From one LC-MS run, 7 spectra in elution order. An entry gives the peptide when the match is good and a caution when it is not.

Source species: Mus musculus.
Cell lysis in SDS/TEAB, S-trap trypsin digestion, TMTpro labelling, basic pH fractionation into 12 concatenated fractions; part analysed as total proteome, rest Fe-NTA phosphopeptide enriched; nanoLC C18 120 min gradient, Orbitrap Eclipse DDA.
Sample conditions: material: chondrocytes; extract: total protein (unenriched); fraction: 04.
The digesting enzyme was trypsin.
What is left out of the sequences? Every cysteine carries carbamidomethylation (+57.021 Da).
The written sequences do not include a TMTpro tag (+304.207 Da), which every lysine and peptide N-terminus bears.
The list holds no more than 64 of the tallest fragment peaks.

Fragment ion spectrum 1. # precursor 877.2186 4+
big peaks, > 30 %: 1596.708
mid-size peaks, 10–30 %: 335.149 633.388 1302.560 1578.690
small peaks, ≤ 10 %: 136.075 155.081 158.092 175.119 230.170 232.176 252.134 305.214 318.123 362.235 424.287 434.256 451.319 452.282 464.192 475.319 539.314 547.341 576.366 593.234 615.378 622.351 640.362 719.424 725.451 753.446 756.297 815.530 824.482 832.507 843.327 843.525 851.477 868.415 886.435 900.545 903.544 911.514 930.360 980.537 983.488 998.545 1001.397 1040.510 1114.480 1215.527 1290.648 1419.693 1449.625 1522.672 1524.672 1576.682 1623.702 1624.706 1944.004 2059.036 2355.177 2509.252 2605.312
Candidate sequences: {"GLTGPIGPPGPAGAN(deam)GEKGEVGPPGPSGSTGAR": 0.85}
Chemical formula: C139[13C]14H247N39[15N]4O50
Error: -0.1 ppm
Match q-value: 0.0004
From protein: Collagen alpha-1(II) chain (Col2a1, P28481)
Protein's organism: Mus musculus
Peaks accounted for: 175.119 y1 +R, 886.435 y10, 983.488 y11 +P, 1040.510 y12 +G, 1944.004 y18, 2059.036 y19 +N(deam), 2355.177 y23, 2509.252 y25 +PG, 362.235 b1 +G, 475.319 b2 +L, 576.366 b3 +T, 633.388 b4 +G, 843.525 b6 +PI, 900.545 b7 +G, 158.092 y1-17, 615.378 b4-18, 815.530 a6, 305.214 whole tag

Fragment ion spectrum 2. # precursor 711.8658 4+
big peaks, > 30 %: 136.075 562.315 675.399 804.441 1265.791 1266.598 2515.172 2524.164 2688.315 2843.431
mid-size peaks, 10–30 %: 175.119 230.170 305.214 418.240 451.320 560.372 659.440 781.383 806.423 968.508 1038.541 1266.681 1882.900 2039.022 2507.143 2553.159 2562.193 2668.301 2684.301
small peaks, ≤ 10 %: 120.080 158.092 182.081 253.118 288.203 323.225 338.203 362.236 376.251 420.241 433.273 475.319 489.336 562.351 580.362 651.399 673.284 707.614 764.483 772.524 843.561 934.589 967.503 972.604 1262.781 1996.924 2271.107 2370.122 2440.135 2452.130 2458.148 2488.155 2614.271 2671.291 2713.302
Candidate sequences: {"GLSEDTTEETLKESFEGSVR and a sodium ion in place of a proton (+21.982 Da), position not fixed by the fragments": 0.40}
Peaks accounted for: 175.119 y1 +R, 418.240 y4 +GSV, 781.383 y7 +SFE, 2039.022 y15, 2370.122 y18 +SED, 362.236 b1 +G, 475.319 b2 +L, 562.351 b3 +S, 806.423 b5 +ED, 158.092 y1-17, 707.614 p-17(4+), 120.080 immonium F, 305.214 whole tag

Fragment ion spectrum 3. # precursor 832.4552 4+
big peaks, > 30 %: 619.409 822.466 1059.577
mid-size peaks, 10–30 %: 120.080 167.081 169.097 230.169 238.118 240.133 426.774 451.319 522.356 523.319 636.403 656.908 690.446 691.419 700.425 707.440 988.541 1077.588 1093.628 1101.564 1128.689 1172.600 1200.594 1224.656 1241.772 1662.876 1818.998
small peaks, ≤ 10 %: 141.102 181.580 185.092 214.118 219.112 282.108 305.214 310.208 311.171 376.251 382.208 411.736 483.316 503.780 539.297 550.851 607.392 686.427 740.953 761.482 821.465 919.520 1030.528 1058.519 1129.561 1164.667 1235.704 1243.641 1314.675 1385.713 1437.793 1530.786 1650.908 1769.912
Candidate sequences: no reliable match

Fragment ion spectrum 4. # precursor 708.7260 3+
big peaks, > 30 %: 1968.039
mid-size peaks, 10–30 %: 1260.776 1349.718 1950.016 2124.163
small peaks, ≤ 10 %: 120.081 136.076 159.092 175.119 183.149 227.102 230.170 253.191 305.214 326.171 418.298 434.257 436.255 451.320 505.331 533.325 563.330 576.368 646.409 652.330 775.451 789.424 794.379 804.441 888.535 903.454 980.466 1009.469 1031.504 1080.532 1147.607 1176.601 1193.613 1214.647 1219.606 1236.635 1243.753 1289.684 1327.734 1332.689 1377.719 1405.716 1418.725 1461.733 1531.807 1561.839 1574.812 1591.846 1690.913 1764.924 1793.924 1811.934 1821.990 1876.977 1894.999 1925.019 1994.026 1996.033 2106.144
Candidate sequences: no peptide assigned

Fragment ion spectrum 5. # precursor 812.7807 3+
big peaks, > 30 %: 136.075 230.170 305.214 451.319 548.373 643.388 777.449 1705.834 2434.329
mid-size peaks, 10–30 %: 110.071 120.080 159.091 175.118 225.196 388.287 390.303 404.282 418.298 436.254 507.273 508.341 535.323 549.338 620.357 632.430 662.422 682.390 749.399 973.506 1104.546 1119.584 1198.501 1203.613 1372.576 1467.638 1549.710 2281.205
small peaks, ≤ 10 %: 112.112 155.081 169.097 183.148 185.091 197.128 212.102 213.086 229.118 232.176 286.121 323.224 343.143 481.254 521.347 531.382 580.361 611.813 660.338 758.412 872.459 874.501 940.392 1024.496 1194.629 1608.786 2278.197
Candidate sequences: {"IITVPPFLAYGEEGDGK, carrying a sodium ion in place of a proton (+21.982 Da) at an undetermined site": 0.40}
Peaks accounted for: 451.319 y1 +K, 508.341 y2 +G, 1608.786 y12, 1705.834 y13 +P, 418.298 b1 +I, 531.382 b2 +I, 632.430 b3 +T, 390.303 a1, 120.080 immonium F, 136.075 immonium Y, 305.214 whole tag

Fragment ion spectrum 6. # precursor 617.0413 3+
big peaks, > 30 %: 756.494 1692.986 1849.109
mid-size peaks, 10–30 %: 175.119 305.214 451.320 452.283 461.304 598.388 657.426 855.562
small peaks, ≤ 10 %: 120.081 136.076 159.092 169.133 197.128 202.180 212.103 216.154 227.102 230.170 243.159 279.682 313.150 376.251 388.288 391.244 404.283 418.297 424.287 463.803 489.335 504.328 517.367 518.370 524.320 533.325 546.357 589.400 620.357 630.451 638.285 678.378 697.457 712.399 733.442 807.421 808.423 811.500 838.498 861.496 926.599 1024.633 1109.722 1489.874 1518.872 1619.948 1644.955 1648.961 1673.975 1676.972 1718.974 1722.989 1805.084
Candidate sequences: unassigned

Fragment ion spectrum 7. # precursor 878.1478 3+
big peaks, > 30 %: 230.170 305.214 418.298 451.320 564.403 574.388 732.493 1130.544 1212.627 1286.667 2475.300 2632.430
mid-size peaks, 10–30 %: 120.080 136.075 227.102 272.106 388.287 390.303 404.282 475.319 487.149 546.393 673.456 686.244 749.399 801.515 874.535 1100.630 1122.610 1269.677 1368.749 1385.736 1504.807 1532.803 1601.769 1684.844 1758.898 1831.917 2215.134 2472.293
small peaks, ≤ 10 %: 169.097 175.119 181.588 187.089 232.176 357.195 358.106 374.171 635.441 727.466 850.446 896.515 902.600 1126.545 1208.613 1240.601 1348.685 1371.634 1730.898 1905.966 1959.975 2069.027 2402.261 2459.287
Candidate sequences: {"IGVVQFSNDVFPEFYLK with a sodium ion in place of a proton (+21.982 Da); the site is not settled": 0.90}
From protein: Collagen alpha-3(VI) chain (Col6a3, E9PWQ3)
Protein's organism: Mus musculus
Peaks accounted for: 451.320 y1 +K, 564.403 y2 +L, 727.466 y3 +Y, 874.535 y4 +F, 1100.630 y6 +PE, 1684.844 y11, 1831.917 y12 +F, 1959.975 y13 +Q, 2215.134 y16 +GVV, 418.298 b1 +I, 475.319 b2 +G, 574.388 b3 +V, 673.456 b4 +V, 801.515 b5 +Q, 1286.667 b9, 1385.736 b10 +V, 1532.803 b11 +F, 1758.898 b13 +PE, 1905.966 b14 +F, 2069.027 b15 +Y, 390.303 a1, 546.393 a3, 1504.807 a11, 1730.898 a13, 2632.430 p, 227.102 internal PE, 374.171 internal FPE, 120.080 immonium F, 136.075 immonium Y, 305.214 whole tag